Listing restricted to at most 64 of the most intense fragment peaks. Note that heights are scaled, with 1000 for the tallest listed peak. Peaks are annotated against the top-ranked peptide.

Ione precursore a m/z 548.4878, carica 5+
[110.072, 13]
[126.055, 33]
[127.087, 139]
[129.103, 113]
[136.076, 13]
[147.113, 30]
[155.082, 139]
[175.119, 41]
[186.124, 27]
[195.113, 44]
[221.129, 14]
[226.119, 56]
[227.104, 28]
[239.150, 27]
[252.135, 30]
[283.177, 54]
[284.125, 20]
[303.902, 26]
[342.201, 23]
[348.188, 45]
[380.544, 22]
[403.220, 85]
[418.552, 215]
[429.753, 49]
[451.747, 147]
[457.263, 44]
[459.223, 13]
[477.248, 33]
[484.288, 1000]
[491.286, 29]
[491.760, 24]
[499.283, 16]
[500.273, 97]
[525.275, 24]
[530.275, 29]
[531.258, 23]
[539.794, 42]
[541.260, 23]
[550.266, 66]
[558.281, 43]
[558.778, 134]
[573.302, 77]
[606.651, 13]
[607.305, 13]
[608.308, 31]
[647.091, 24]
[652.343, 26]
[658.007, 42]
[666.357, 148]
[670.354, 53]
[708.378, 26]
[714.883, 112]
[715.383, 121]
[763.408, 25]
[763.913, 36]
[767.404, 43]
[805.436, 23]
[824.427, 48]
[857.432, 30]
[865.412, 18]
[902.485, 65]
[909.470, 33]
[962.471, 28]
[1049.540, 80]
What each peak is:
  147.113 y1
  348.188 y4
  573.302 y6
  670.354 y7
  767.404 y8
  824.427 y9
  1049.540 y11
  525.275 y11^2+
  666.357 y14^2+
  714.883 y15^2+
  763.408 y16^2+
  155.082 b2
  252.135 b3
  477.248 b5
  558.778 b12^2+
  607.305 b13^2+
  658.007 b21^3+
  129.103 y1-H2O
  459.223 y5-NH3
  652.343 y7-H2O
  550.266 b12-NH3^2+
  127.087 a2
  283.177 internal PGK
  715.383 y15^2+ M+1
  763.913 y16^2+ M+1
Best hit: GPPPQGGN[+0.9840]KPQGPPPPGKPQGPPPQGGSK
Confidence in the match: 60%
Competing matches: GPPPQGGNKPQ[+0.9840]GPPPPGKPQGPPPQGGSK [30%]; GPPPQ[+0.9840]GGNKPQGPPPPGKPQGPPPQGGSK [5%]
From protein: Basic salivary proline-rich protein 2 (PRB2, P02812) | Measured neutral mass: 2737.403 Da

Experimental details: Organism of origin: Homo sapiens. Sample conditions: material: stimulated saliva; extract: LysC and trypsin digest; method: nano-LC C18 reversed phase, Q Exactive HF, top12 DDA HCD. The data were collected using HCD fragmentation.